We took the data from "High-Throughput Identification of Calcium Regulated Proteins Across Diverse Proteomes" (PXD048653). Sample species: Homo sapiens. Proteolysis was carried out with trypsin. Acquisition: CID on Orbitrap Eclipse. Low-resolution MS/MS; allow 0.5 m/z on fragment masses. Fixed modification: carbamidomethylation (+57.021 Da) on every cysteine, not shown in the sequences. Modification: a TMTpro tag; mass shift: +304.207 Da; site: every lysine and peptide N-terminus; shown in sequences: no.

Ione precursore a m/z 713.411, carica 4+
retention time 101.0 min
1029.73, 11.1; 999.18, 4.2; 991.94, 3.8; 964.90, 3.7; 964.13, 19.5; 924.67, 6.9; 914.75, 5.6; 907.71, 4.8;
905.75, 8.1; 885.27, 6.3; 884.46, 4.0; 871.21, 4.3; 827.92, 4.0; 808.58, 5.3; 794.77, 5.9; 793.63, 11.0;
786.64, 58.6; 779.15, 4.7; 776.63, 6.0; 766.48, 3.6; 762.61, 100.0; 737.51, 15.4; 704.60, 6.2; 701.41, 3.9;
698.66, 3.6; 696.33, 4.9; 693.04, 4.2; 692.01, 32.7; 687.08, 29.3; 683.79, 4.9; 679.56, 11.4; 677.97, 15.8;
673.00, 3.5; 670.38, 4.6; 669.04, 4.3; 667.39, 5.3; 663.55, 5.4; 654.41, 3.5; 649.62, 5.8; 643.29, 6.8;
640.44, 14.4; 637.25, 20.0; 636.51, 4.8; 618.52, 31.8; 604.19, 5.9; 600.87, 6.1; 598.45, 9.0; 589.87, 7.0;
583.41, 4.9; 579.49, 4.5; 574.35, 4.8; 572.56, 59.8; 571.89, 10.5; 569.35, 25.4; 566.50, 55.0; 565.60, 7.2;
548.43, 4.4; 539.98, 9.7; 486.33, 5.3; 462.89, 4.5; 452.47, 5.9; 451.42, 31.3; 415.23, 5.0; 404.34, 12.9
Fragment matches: {"451.42": "y1 +K", "566.50": "y2 +D", "679.56": "y3 +L", "793.63": "y4 +N", "924.67": "y5 +M", "404.34": "b1 +V", "598.45": "b3 +PP", "572.56": "b5++ +IK", "677.97": "b7++ +PN", "871.21": "b11++", "914.75": "b12++ +S", "964.13": "b13++ +V", "1029.73": "b14++ +M", "548.43": "y2-H2O", "905.75": "b12-H2O++", "452.47": "y1 M+1", "794.77": "y4 M+1"}
Peptide call: VPPIKPNAGEESVMNLDK, firm, 99%
PTMs: only the fixed ones; Calculated mass: 2849.6143 Da; From protein: Succinate dehydrogenase [ubiquinone] flavoprotein subunit, mitochondrial (SDHA, P31040); Position in protein: 481-498; Protein's organism: Homo sapiens; Stretches of unproven order: I4-K5, P6-N7, A8-E11